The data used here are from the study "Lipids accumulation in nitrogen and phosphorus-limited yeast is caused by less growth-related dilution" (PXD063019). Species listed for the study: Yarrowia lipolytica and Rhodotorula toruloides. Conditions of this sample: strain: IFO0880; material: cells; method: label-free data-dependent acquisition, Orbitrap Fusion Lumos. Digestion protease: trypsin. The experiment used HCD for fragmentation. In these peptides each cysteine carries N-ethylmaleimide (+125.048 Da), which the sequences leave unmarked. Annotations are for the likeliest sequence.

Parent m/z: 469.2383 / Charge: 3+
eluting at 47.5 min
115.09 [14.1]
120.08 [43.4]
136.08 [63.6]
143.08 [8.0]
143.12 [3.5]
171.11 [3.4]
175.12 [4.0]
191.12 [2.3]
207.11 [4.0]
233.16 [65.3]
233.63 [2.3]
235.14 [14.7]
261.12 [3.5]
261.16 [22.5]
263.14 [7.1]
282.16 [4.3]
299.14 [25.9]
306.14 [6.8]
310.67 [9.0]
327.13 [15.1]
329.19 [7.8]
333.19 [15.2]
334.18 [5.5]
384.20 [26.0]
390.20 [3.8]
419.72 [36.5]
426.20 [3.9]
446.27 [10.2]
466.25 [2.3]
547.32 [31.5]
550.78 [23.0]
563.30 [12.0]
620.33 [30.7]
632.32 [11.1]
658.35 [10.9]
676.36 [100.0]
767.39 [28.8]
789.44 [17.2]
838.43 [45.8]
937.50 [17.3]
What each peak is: 115.09 is a_2, 120.08 is imm F, 136.08 is imm Y, 143.08 is b_2, 143.12 is internal VA-CO, 171.11 is internal VA, 175.12 is y_1, 233.63 is y_4^2, 235.14 is internal YV-CO, 263.14 is internal YV, 282.16 is y_5^2, 299.14 is internal YY-CO, 306.14 is b_3, 310.67 is y_6^2, 327.13 is internal YY, 329.19 is y_3, 334.18 is internal YVA, 384.20 is y_7^2, 419.72 is y_8^2, 426.20 is internal YYV, 466.25 is y_4, 550.78 is y_10^2, 563.30 is y_5, 620.33 is y_6, 632.32 is y_11^2, 767.39 is y_7, 838.43 is y_8, 937.50 is y_9
Best match: AAYYVAFGPHGPR (very high)
Formula: C67H92N18O16
Calculated mass: 1404.6939 Da
Mass error: -0.6 ppm
Cleavages seen: 10 of 12
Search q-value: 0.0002
Order not shown by the fragments: G11-P12